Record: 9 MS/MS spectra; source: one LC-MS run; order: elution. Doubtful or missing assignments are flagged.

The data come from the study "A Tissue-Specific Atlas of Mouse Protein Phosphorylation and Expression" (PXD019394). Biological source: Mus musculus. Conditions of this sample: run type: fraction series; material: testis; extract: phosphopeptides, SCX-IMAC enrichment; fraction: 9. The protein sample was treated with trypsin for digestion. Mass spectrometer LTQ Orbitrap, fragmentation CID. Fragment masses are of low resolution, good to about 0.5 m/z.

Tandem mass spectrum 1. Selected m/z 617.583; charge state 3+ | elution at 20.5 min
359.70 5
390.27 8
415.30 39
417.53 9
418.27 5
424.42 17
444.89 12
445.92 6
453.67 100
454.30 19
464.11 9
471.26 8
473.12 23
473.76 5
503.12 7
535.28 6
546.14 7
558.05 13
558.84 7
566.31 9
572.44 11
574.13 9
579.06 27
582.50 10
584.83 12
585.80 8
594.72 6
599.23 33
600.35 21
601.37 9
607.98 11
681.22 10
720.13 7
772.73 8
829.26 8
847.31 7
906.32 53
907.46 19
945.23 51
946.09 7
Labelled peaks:
681.22: y6
906.32: y8
453.67: y8^2
566.31: y10^2
720.13: b7
945.23: b9
772.73: b15^2
390.27: y3-H2O
535.28: b6-H2O
847.31: b9-H3PO4
424.42: b9-H3PO4^2
464.11: b9-H2O^2
473.12: b9^2 or b10-H3PO4^2
584.83: prec-H3PO4^3
907.46: y8 13C
946.09: b9 13C
Top candidate: AEGHASS[Phospho]PQPQSEGTC[Carbamidomethyl]K
ID confidence: 80%
Other candidates: AEGHAS[Phospho]SPQPQSEGTC[Carbamidomethyl]K (10%)
The site of the modification is ambiguous.

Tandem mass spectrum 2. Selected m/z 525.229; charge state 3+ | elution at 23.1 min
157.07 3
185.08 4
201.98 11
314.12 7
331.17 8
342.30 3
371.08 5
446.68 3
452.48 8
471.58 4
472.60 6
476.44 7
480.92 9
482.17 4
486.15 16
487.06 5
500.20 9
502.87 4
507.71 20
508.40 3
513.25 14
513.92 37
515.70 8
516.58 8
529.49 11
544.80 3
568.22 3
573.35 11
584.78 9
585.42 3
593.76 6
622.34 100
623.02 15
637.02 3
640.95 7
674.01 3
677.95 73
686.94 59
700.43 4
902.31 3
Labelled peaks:
342.30: y6^2
486.15: y9^2
622.34: y12^2
686.94: y13^2
201.98: b2
331.17: b3
544.80: y11-H3PO4^2
584.78: y11-H2O^2
573.35: y12-H3PO4^2
677.95: y13-H2O^2
185.08: b2-NH3
314.12: b3-NH3
371.08: b4-NH3
500.20: b5-NH3
480.92: b10-H3PO4^2
529.49: y10^2 or b11-H3PO4^2
Top candidate: SNEGESSLSS[Phospho]PKGSK
ID confidence: 70%
Other candidates: SNEGESSLSSPKGS[Phospho]K (15%); other (15%)
The site of the modification is ambiguous.

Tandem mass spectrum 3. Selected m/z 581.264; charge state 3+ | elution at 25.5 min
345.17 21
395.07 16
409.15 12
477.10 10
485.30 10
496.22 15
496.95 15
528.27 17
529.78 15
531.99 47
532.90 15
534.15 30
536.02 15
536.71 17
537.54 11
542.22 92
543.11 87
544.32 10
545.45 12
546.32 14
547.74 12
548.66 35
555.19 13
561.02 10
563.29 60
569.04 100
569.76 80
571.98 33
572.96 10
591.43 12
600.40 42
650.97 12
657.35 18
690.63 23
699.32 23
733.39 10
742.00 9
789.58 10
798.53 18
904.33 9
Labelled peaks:
345.17: y3
657.35: y6
409.15: y7^2
904.33: y8
496.22: y9^2
600.40: b11^2
733.39: b7-H2O
534.15: b10-H2O^2
591.43: b11-H2O^2
699.32: b13^2 or b14-H3PO4^2
798.53: b15^2 or y15-H2O^2
548.66: prec-H3PO4^3
Top candidate: KLGSS[Phospho]PTSSC[Carbamidomethyl]NPTPTK
ID confidence: 65%
Other candidates: KLGS[Phospho]SPTSSC[Carbamidomethyl]NPTPTK (20%); KLGSSPTS[Phospho]SC[Carbamidomethyl]NPTPTK (5%)
The site of the modification is ambiguous.

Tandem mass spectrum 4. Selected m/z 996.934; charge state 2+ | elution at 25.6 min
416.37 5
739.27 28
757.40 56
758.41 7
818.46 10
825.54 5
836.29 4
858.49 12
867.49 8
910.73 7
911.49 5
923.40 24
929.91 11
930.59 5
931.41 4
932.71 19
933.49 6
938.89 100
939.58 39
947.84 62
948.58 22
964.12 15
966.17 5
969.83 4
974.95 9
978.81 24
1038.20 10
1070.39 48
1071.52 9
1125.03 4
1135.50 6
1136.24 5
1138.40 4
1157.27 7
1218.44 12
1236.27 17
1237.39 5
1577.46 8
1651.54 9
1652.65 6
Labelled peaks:
836.29: y8
923.40: y9
1038.20: y10
1135.50: y11
1577.46: y15
867.49: y16^2
910.73: y17^2
416.37: b4
757.40: b7
1070.39: b10
1157.27: b11
825.54: y9-H3PO4
1138.40: y12-H3PO4
1218.44: y12-H2O
1651.54: b17-H3PO4
739.27: y7 or b7-H2O
818.46: y16-H3PO4^2 or y8-H2O
858.49: b8 or y16-H2O^2
1236.27: y12 or b12-H2O
947.84: prec-H3PO4^2
758.41: b7 13C
1071.52: b10 13C
1652.65: b17-H3PO4 13C
Top candidate: TASRPEDTPDSPSGPSS[Phospho]PK
ID confidence: 65%
Other candidates: TASRPEDTPDSPSGPS[Phospho]SPK (15%); TASRPEDTPDSPS[Phospho]GPSSPK (10%); TASRPEDTPDS[Phospho]PSGPSSPK (5%)
The site of the modification is ambiguous.

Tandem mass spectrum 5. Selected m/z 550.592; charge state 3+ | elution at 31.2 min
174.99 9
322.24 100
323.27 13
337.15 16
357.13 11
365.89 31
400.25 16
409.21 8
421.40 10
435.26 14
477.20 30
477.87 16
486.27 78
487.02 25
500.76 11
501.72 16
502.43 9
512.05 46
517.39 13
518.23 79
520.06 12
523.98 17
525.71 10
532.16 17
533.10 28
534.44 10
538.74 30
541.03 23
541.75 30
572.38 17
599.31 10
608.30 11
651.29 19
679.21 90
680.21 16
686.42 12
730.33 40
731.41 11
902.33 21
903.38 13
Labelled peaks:
730.33: y6
365.89: y6^2
409.21: y7^2
486.27: y9^2
608.30: y11^2
435.26: b3
532.16: b4
679.21: b5
337.15: b3-H3PO4
902.33: b8-H2O
518.23: prec-H3PO4^3
680.21: b5 13C
731.41: y6 13C
903.38: b8-H2O 13C
Top candidate: [Gln->pyro-Glu]-QRS[Phospho]PFPGSPEQTKK
ID confidence: 80%
Other candidates: [Gln->pyro-Glu]-QRSPFPGS[Phospho]PEQTKK (10%)
The site of the modification is ambiguous.

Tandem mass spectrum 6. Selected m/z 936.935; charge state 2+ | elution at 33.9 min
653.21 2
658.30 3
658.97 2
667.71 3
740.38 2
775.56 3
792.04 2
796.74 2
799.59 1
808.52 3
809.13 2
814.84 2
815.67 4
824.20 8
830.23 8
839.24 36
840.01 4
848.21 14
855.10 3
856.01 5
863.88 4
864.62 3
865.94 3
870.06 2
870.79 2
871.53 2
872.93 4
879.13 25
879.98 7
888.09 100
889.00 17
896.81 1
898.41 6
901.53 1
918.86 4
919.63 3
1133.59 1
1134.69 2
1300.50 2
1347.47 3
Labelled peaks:
1300.50: y10
808.52: y13^2
658.30: y11-H3PO4^2
1347.47: b12-H3PO4
888.09: prec-H3PO4^2
Top candidate: ASVSDLS[Phospho]PRERS[Phospho]PALK
ID confidence: 75%
Other candidates: ASVS[Phospho]DLSPRERS[Phospho]PALK (20%)
The site of the modification is ambiguous.

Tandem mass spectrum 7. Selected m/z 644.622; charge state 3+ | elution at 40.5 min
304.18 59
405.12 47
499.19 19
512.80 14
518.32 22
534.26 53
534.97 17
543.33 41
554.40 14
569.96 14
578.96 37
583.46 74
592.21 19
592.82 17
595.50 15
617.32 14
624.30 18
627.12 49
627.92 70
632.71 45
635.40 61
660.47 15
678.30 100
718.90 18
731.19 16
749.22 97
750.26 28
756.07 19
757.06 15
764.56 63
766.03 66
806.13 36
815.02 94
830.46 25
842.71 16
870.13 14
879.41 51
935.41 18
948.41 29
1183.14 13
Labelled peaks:
304.18: y2
405.12: y3
518.32: y4
678.30: y5
749.22: y6
935.41: y8
499.19: b10^2
592.21: b12^2
627.92: b13^2
764.56: b15^2
815.02: b16^2
879.41: b17^2
583.46: b12-H2O^2
578.96: b13-H3PO4^2
766.03: b16-H3PO4^2
830.46: b17-H3PO4^2 or y7-H2O
750.26: y6 13C
Top candidate: KGS[Phospho]SGNASEVSVAC[Carbamidomethyl]LTER
ID confidence: 40%
Other candidates: KGSSGNAS[Phospho]EVSVAC[Carbamidomethyl]LTER (25%); KGSS[Phospho]GNASEVSVAC[Carbamidomethyl]LTER (20%)
The site of the modification is ambiguous.

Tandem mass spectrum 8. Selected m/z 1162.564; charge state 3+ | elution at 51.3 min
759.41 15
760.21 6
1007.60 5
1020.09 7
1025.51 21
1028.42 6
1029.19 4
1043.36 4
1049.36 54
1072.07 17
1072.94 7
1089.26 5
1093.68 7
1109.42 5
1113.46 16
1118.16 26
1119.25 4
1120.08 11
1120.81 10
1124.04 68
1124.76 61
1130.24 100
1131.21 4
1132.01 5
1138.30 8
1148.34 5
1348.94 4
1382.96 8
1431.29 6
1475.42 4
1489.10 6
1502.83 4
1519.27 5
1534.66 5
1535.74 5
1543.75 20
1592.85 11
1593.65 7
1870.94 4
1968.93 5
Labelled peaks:
1113.46: y9
1028.42: y17^2
1489.10: y25^2
1025.51: y26^3
1968.93: b18
1049.36: b19^2
1534.66: b27^2
1870.94: b18-H3PO4
1138.30: b21-H3PO4^2
1543.75: b28-H3PO4^2
759.41: y12^2 or b21-H3PO4^3
1072.07: b29-H3PO4^3 or y28-H2O^3
1130.24: prec-H3PO4^3
Top candidate: S[Phospho]SSAPNVHINTIEPVNIDEKFPEVELQDQR
ID confidence: 30%
Other candidates: SSS[Phospho]APNVHINTIEPVNIDEKFPEVELQDQR (25%); SS[Phospho]SAPNVHINTIEPVNIDEKFPEVELQDQR (20%); SSSAPNVHINT[Phospho]IEPVNIDEKFPEVELQDQR (10%)
The site of the modification is ambiguous.

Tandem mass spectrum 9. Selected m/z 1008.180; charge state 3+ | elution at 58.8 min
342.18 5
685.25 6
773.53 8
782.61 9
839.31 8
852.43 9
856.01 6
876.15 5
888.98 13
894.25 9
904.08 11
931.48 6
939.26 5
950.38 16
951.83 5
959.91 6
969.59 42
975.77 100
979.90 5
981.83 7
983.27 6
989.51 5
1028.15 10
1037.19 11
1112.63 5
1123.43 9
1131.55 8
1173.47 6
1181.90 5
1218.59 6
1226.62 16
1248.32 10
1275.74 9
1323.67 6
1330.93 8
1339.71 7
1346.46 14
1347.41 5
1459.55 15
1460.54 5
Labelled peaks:
685.25: y6
782.61: y14^2
839.31: y15^2
959.91: y17^2
1037.19: y19^2
1248.32: y22^2
342.18: b3
950.38: b8
1346.46: b12
1459.55: b13
1275.74: b23^2
1131.55: y10-H2O
1218.59: y11-H2O
773.53: y14-H2O^2
1028.15: y19-H2O^2
852.43: b8-H3PO4
975.77: prec-H3PO4^3
1347.41: b12 13C
1460.54: b13 13C
Top candidate: [Gln->pyro-Glu]-QTEEGVRS[Phospho]PGLELPVMSHTILLVQPTK
ID confidence: 80%
Other candidates: [Gln->pyro-Glu]-QT[Phospho]EEGVRSPGLELPVMSHTILLVQPTK (10%)
The site of the modification is ambiguous.